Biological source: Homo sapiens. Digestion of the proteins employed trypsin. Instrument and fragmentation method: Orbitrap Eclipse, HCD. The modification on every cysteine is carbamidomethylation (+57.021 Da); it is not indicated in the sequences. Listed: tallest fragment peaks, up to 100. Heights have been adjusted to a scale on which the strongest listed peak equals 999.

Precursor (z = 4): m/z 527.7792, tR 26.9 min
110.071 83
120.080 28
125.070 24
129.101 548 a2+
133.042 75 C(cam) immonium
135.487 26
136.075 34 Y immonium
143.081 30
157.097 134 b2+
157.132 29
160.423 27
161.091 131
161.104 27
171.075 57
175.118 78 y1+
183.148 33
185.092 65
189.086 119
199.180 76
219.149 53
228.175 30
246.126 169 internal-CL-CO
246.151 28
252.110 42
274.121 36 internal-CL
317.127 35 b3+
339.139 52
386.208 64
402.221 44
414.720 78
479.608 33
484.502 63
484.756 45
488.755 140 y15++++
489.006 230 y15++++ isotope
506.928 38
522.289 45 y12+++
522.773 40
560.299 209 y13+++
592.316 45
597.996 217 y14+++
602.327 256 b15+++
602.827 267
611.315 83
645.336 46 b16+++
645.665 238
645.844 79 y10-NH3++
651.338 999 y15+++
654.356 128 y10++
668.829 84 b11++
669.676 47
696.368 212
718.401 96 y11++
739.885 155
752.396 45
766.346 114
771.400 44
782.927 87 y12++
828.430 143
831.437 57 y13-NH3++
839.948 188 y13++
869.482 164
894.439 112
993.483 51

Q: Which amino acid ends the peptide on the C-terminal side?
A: Arginine (R)

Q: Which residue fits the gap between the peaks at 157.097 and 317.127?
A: Between the peaks lies a gap of 160.030, matching cysteine (C) with carbamidomethylation, for which the residue mass is 160.031.

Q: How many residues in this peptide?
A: Length: 17 residues.

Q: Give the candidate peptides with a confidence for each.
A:
1) GVCLNEKSYREQVKIER - very strong, 99%